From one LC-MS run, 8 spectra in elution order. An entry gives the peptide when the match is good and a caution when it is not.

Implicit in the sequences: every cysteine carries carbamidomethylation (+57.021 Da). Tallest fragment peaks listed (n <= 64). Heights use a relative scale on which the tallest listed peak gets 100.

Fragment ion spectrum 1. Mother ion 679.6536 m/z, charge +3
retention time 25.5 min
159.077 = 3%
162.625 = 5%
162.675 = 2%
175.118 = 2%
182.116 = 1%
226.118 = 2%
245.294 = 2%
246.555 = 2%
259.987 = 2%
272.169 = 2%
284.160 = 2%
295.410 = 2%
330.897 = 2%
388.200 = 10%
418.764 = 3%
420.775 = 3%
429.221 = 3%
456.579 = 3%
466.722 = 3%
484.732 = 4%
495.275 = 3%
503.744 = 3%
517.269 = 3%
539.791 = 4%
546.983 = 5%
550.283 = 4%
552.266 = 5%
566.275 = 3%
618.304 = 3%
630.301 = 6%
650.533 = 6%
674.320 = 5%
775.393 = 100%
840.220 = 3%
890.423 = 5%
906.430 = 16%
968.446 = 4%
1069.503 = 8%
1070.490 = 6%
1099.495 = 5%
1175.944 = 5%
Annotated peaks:
- 550.28: y5+
- 775.39: y7+ +PQ
- 388.20: y7++
- 906.43: y8+ +M
- 1069.50: y9+ +Y
- 968.45: b8+
- 484.73: b8++
- 517.27: b9-H3PO4++
- 226.12: PQ internal
Top candidate: RKSSS[+79.9663]TIQYMPQTNSTK 25% / RKS[+79.9663]SSTIQYMPQTNSTK 25% / RKSS[+79.9663]STIQYMPQTNSTK 20% / RKSSST[+79.9663]IQYMPQTNSTK 15%
Positional isomers that this scan does not fully resolve.
Precursor neutral mass: 2035.939 Da

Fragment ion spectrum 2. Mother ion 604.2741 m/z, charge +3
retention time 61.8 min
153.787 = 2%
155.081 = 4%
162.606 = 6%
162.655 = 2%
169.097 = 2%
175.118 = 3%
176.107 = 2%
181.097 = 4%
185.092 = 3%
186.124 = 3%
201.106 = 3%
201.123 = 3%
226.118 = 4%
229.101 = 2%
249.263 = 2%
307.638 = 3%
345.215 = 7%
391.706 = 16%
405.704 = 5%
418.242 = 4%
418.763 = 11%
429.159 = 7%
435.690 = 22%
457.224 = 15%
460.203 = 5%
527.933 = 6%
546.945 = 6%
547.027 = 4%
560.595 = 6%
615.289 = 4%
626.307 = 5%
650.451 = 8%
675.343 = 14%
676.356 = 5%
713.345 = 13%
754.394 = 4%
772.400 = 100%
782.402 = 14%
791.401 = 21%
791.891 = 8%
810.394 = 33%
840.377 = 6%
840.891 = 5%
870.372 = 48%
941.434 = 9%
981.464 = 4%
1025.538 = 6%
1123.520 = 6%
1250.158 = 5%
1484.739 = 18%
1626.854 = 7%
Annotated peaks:
- 345.22: y3+ +PTK
- 870.37: y8+
- 435.69: y8++
- 1123.52: y11+ +GPV
- 626.31: y12++ +K
- 840.38: y16++
- 560.60: y16+++
- 229.10: b2+ +MP
- 941.43: b9+
- 675.34: y7-H3PO4+
- 772.40: y8-H3PO4+
- 1025.54: y11-H3PO4+
- 1484.74: y15-H3PO4+
- 791.40: y16-H3PO4++
- 201.11: a2+
- 155.08: GP internal
- 185.09: PS internal
- 186.12: KG internal
- 429.16: PSED internal
- 460.20: SEDK internal
Top candidate: MPSEDKGPVPGFGS[+79.9663]PTK 85% / something else 15%
Mods: phosphorylation on S14 | Calculated mass: 1809.8009 Da | Precursor neutral mass: 1809.800 Da

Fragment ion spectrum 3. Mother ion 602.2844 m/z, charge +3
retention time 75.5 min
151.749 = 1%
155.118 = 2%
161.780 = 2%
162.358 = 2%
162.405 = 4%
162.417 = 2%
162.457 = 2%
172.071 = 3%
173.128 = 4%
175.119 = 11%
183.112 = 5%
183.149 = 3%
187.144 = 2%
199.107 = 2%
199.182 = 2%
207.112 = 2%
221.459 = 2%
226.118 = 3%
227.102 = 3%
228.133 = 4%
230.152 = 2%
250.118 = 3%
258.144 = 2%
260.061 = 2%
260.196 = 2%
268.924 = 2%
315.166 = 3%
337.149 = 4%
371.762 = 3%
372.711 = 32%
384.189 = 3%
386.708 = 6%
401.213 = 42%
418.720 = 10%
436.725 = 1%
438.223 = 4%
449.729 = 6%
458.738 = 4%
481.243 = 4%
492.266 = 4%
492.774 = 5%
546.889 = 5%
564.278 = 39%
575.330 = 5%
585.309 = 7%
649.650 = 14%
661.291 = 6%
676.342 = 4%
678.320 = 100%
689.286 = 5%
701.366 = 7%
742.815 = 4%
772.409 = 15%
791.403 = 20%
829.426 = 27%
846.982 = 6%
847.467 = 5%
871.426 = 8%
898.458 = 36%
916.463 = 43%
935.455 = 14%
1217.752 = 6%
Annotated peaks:
- 175.12: y1+ +R
- 401.21: y3+ +PE
- 564.28: y4+ +Y
- 678.32: y5+ +N
- 791.40: y6+ +I
- 935.46: y8+ +GS
- 689.29: y12++
- 575.33: b5+
- 384.19: y3-NH3+
- 661.29: y5-NH3+
- 701.37: b7-H3PO4+
- 772.41: b8-H3PO4+
- 386.71: b8-H3PO4++
- 829.43: b9-H3PO4+
- 916.46: b10-H3PO4+
- 458.74: b10-H3PO4++
- 199.11: PE-CO internal
- 227.10: PE internal
- 228.13: IN internal
- 258.14: GSI internal
- 315.17: SIN internal
Top candidate: RLGTFGS[+79.9663]AGSINYPER 98%
Mods: phosphorylation on S7 | Calculated mass: 1803.8305 Da | Precursor neutral mass: 1803.831 Da

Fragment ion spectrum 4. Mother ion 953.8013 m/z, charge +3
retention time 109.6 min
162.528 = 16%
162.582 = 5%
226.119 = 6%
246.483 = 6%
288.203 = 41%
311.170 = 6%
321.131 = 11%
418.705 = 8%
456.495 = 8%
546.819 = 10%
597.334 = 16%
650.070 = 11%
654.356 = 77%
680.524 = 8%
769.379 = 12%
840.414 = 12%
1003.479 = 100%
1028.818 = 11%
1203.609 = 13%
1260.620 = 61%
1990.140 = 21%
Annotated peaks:
- 288.20: y2+ +IR
- 597.33: y5+ +PPD
- 654.36: y6+ +G
- 769.38: y7+ +D
- 840.41: y8+ +A
- 1003.48: y9+ +Y
- 1203.61: y11+ +SI
- 1260.62: y12+ +G
- 226.12: PQ internal
Top candidate: KAPTPTQVS[+79.9663]PQEAAIGSIYADGPPDIR 50% / KAPT[+79.9663]PTQVSPQEAAIGSIYADGPPDIR 30% / KAPTPT[+79.9663]QVSPQEAAIGSIYADGPPDIR 5%
Positional isomers that this scan does not fully resolve.
Precursor neutral mass: 2858.382 Da

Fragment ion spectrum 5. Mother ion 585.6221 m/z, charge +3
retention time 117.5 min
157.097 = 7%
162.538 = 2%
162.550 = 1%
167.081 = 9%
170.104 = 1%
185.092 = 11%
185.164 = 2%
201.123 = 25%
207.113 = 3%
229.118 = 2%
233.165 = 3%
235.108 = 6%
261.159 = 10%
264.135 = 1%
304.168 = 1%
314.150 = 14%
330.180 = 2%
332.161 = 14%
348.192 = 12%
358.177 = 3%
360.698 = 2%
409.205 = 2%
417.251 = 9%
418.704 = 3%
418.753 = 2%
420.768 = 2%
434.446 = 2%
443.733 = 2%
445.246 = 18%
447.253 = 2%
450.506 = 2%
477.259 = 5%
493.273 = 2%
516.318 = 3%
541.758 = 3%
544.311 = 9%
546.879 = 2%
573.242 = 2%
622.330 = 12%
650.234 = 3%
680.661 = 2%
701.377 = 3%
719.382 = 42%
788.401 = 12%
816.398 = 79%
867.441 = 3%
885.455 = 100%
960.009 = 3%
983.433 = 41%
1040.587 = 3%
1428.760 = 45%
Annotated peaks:
- 622.33: y6+
- 719.38: y7+ +P
- 983.43: y9+ +PS[+79.9663]
- 541.76: y10++ +V
- 229.12: b2+ +DL
- 157.10: y3-H2O++
- 701.38: y7-H2O+
- 788.40: y8-H3PO4+
- 885.46: y9-H3PO4+
- 1428.76: y14-H3PO4+
- 201.12: a2+
- 167.08: PS-H2O internal
- 185.09: PS internal
- 207.11: SF-CO internal
- 233.17: FL-CO internal
- 235.11: SF internal
- 261.16: FL internal
- 314.15: PSF-H2O internal
- 330.18: SFL-H2O internal
- 332.16: PSF internal
- 348.19: SFL internal
- 445.25: LPSF internal
- 544.31: PSFLV internal
Top candidate: DLPSFLVPS[+79.9663]PPHGSPK 90%
Mods: phosphorylation on S9 | Calculated mass: 1753.8440 Da | Precursor neutral mass: 1753.844 Da

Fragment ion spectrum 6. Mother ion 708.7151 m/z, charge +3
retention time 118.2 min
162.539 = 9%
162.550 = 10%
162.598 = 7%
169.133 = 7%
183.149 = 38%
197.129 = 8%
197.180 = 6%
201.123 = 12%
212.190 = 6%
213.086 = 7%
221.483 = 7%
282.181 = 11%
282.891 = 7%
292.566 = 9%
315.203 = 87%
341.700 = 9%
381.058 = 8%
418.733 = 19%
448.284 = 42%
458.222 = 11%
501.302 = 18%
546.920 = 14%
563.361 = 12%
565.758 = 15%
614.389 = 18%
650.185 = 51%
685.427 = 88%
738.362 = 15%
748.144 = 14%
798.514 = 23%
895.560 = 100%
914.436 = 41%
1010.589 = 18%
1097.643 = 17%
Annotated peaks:
- 315.20: y3+ +PAK
- 501.30: y5+ +SV
- 614.39: y6+ +I
- 685.43: y7+ +A
- 798.51: y8+ +I
- 895.56: y9+ +P
- 448.28: y9++
- 1010.59: y10+ +D
- 197.13: b2+ +VP
- 914.44: b8+
- 201.12: y2-NH3+
- 169.13: a2+
- 213.09: DP internal
- 282.18: PIA internal
Top candidate: VPKS[+79.9663]PPLDISDPIAISVPAK 90%
Mods: phosphorylation on S4 | Calculated mass: 2123.1279 Da | Precursor neutral mass: 2123.123 Da

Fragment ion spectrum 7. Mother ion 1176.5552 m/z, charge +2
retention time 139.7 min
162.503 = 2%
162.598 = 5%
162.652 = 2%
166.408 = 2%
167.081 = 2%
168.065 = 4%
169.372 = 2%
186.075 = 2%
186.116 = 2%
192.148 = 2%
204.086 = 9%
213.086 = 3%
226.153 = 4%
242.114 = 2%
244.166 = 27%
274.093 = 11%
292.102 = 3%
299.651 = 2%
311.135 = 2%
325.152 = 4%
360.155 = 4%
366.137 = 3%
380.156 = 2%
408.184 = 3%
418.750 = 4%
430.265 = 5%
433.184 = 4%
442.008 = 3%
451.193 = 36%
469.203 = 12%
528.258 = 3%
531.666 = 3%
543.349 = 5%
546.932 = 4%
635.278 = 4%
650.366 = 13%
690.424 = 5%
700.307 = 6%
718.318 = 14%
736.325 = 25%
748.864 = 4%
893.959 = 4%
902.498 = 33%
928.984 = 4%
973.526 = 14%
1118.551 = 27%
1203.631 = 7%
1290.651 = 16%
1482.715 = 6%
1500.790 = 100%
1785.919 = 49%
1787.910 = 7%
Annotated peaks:
- 244.17: y2+ +PK
- 430.27: y4+ +SV
- 543.35: y5+ +L
- 690.42: y6+ +F
- 902.50: y8+ +PD
- 973.53: y9+ +A
- 1203.63: y11+ +TE
- 1290.65: y12+ +S
- 1500.79: y14+ +PL
- 1785.92: y17+ +PST
- 928.98: y18++ +A
- 242.11: b3+ +SGP
- 226.15: y2-H2O+
- 311.14: b4-H3PO4+
- 469.20: b6-H3PO4+
- 213.09: PD internal
- 360.16: PDF internal
Top candidate: SGPS[+79.9663]SAPSTPLSTEAPDFLSVPK 55% / SGPSS[+79.9663]APSTPLSTEAPDFLSVPK 30% / S[+79.9663]GPSSAPSTPLSTEAPDFLSVPK 10%
Positional isomers that this scan does not fully resolve.
Precursor neutral mass: 2351.096 Da

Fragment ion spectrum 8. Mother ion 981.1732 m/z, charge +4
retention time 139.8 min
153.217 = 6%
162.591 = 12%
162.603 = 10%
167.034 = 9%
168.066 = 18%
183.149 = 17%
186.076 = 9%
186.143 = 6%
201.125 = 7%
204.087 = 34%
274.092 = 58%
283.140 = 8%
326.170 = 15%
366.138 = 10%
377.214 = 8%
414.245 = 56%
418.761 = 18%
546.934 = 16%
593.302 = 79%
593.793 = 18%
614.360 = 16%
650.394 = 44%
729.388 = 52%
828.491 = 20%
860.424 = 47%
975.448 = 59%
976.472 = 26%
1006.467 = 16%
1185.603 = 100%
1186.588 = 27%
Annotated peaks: no ion series assigned
Top candidate: no peptide assigned
Precursor neutral mass: 3920.664 Da

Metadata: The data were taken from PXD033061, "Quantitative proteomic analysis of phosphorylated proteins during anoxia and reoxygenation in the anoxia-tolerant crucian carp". The sample comes from Carassius carassius. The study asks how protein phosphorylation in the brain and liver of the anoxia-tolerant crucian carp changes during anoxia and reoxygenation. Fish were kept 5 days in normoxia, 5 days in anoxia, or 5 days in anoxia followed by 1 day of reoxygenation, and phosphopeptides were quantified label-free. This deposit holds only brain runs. Conditions of this sample: material: brain; extract: phosphopeptides (TiO2 enrichment). The sample was digested using trypsin. Spectra from Q Exactive.